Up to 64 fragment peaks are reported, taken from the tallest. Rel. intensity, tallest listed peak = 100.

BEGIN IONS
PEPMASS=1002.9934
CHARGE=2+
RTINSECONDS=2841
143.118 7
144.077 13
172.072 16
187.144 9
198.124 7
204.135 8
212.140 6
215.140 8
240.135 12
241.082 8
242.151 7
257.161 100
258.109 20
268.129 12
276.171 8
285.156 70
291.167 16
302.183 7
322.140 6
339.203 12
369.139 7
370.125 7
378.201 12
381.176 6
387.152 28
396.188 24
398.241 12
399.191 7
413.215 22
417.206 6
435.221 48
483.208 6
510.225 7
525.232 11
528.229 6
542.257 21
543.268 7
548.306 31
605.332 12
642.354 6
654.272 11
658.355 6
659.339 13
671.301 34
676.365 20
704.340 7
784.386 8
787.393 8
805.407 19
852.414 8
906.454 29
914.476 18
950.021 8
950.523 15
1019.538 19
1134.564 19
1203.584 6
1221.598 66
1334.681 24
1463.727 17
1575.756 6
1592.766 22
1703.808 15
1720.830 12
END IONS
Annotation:
y2	204.135
y3	291.167
y4	378.201
y5	435.221
y6	548.306
y7	676.365
y8	805.407
y9	906.454
y10	1019.538
y11	1134.564
y12	1221.598
y13	1334.681
y14	1463.727
y15	1592.766
y16	1720.830
b1	172.072
b2	285.156
b3	413.215
b4	542.257
b5	671.301
b6	784.386
y5-18	417.206
y7-18	658.355
y7-17	659.339
y8-18	787.393
y12-18	1203.584
y16-17	1703.808
b2-17	268.129
b3-17	396.188
b4-17	525.232
b5-17	654.272
a1	144.077
a2	257.161
internal LT-28	187.144
internal LT	215.140
internal LQ	242.151
internal QE	258.109
internal QEE-18	369.139
internal QEE	387.152
Best match: (+57.02)-NLQEEISDLTEQLGSSGK
Estimated probability: 70%
Also possible: another sequence or form, probability 30%

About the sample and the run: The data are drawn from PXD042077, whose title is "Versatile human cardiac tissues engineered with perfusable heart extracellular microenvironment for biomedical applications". Organism of origin: Sus scrofa domesticus. Recorded for this sample: material: decellularized heart extracellular matrix hydrogel. The peptides come from proteins digested with trypsin. Run on Q Exactive HF, fragmented with HCD.